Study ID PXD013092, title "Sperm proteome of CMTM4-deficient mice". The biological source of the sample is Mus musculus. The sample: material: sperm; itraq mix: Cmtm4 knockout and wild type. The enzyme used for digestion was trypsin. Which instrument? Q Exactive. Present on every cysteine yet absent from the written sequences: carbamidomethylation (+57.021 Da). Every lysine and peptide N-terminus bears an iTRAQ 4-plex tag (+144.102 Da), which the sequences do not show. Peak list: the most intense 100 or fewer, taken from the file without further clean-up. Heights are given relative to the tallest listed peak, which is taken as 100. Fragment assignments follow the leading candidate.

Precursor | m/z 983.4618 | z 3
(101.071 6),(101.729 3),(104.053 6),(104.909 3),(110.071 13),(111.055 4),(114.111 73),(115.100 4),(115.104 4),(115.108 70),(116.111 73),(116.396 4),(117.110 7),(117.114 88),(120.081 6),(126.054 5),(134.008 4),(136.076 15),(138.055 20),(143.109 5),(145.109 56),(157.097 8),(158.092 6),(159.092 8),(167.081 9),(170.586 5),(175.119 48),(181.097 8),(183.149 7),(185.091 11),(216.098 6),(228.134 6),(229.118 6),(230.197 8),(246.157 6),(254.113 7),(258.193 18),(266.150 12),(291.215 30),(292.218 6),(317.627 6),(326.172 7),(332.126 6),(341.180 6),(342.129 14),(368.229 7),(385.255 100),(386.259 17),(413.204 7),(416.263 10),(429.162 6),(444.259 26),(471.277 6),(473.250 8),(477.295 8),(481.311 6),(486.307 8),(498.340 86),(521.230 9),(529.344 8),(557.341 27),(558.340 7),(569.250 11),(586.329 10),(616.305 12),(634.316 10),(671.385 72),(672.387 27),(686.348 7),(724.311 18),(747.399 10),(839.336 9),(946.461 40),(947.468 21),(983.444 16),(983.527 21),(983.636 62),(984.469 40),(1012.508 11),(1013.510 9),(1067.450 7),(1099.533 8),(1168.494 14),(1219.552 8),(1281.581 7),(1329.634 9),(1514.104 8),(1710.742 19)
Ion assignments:
y1: 175.119
y3: 385.255
y6: 686.348
y8: 946.461
y11: 1219.552
b1: 258.193
b3: 444.259
b4: 557.341
b5: 671.385
b8: 1012.508
b9: 1099.533
y1-NH3: 158.092
y3-NH3: 368.229
a1: 230.197
a3: 416.263
a4: 529.344
internal SP-CO: 157.097
internal SP-H2O: 167.081
internal SP: 185.091
internal LN: 228.134
internal VE: 229.118
internal DPI: 326.172
internal PED: 342.129
internal PSVE: 413.204
internal PEDS: 429.162
imm(M): 104.053
imm(Y): 136.076
cleaved tag: 145.109
tag reporter: 114.111
tag reporter: 115.104
tag reporter: 115.108
tag reporter: 116.111
tag reporter: 117.110
tag reporter: 117.114
y3 isotope: 386.259
b4 isotope: 558.340
b5 isotope: 672.387
y8 isotope: 947.468
b8 isotope: 1013.510
Rank 1: IGELNPEDSMSPSVEASDPYADDPIR (prob. 0.90)
Modifications: only the fixed ones
Formula: C122[13C]3H194N31[15N]O48S
Precursor error: +4.1 ppm
Matched intensity: 61%
Cleavages seen: 11 of 25
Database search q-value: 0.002
Protein's organism: Mus musculus
Neutral mass: 2947.364 Da